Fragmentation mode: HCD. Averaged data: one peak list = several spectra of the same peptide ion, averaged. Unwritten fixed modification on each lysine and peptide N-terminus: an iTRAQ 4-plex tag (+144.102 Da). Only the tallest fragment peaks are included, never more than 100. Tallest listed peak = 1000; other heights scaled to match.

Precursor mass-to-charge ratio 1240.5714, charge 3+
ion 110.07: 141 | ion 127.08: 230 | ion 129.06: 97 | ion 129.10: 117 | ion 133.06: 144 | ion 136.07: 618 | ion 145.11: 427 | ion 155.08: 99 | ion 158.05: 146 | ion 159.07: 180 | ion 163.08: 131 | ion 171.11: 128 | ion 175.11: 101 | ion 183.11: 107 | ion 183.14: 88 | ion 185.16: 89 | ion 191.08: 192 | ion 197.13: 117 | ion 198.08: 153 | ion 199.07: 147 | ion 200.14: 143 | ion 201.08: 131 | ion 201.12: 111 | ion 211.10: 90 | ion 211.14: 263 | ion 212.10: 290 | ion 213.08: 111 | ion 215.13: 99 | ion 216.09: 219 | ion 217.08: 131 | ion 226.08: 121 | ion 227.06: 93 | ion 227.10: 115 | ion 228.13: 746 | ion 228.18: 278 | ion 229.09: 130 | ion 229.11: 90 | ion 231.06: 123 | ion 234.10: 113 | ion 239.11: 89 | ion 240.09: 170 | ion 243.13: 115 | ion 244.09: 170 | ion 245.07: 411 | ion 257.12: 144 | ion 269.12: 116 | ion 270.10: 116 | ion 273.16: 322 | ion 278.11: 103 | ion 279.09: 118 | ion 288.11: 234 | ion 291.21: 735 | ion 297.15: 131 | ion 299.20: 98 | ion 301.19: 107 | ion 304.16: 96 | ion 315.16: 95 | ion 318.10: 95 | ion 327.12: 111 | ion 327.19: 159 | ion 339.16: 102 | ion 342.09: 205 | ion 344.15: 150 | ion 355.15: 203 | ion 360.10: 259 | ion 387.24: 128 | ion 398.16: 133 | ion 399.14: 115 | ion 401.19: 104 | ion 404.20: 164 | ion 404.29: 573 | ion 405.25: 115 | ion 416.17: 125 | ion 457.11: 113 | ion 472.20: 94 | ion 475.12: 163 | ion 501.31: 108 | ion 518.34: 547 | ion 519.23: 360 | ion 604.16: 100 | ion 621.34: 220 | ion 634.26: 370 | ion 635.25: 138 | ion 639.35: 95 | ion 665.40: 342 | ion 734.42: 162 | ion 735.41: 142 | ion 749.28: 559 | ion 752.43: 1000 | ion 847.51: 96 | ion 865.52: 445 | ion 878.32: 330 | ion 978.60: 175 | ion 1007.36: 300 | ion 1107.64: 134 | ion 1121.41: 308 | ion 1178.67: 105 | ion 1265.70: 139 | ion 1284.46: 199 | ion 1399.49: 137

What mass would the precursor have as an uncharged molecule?
3718.692 Da [(m/z − 1.00728) × 3].

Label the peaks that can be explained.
[(752.43, "y5"), (228.13, "internal-IGG"), (136.07, "imm(Y)"), (404.29, "y2"), (749.28, "b5"), (518.34, "y3"), (865.52, "y6"), (145.11, "tag ion"), (634.26, "b4"), (519.23, "b3"), (665.40, "y4"), (878.32, "b6"), (273.16, "b1"), (1121.41, "b8"), (1007.36, "b7"), (360.10, "internal-DDE"), (288.11, "internal-SAE"), (621.34, "internal-SFNK"), (342.09, "internal-DDE-H2O"), (1284.46, "b9"), (978.60, "y7"), (404.20, "b2"), (475.12, "internal-DDDE"), (734.42, "y5-H2O"), (327.19, "internal-GGLV"), (735.41, "y5-NH3"), (1265.70, "y10"), (1399.49, "b10"), (1107.64, "y8"), (297.15, "internal-VQS-H2O"), (416.17, "internal-QSAE"), (270.10, "internal-SAE-H2O"), (501.31, "y3-NH3"), (1178.67, "y9"), (401.19, "internal-SAEI"), (847.51, "y6-H2O"), (315.16, "internal-VQS")]

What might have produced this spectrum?
QMDDDEENYDEDDEIGGLVQSAEIISFNKL
Probability: 0.99

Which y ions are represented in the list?
y2, y3, y4, y5, y6, y7, y8, y9 and y10.

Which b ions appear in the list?
b1, b2, b3, b4, b5, b6, b7, b8, b9 and b10.

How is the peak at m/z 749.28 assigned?
Peak m/z 749.28 -> b5: the first 5 residues (QMDDD), charge 1+.